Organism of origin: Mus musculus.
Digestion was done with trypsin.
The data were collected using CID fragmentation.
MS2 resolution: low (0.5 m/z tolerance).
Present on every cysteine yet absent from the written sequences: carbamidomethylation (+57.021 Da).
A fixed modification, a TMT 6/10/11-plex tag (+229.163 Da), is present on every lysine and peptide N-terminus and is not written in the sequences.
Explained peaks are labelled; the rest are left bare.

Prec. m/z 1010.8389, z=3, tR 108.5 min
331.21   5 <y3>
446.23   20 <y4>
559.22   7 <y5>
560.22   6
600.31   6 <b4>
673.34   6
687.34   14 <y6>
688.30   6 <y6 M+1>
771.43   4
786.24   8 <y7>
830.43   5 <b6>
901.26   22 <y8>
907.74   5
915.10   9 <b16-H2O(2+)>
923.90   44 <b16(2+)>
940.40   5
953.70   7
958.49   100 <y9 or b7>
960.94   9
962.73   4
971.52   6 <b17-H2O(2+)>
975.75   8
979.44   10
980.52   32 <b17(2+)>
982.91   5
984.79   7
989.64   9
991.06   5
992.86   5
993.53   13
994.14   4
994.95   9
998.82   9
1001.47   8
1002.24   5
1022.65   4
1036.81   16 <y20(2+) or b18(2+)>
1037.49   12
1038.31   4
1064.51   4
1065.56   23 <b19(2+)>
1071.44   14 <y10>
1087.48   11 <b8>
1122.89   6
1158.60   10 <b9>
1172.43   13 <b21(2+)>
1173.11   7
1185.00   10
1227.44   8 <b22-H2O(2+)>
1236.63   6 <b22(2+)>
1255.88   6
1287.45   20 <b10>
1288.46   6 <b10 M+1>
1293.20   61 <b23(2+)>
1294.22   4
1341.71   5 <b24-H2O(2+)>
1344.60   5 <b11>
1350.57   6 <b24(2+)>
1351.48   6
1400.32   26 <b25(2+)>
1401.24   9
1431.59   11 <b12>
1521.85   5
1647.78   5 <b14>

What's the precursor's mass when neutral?
The expression (m/z − 1.00728) × 3 evaluates to 3029.495 Da.

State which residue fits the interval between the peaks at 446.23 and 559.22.
gap=112.99; residue=leucine or isoleucine (L/I); residue mass=113.08

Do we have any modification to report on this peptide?
The answer is no.

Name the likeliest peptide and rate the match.
DAALTEQEAEGSSEQALLGDVQLDVGR
Posterior probability: 0.99

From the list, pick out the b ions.
b4, b6, b8, b9, b10, b11, b12, b14, b16, b17, b19, b21, b22, b23, b24 and b25.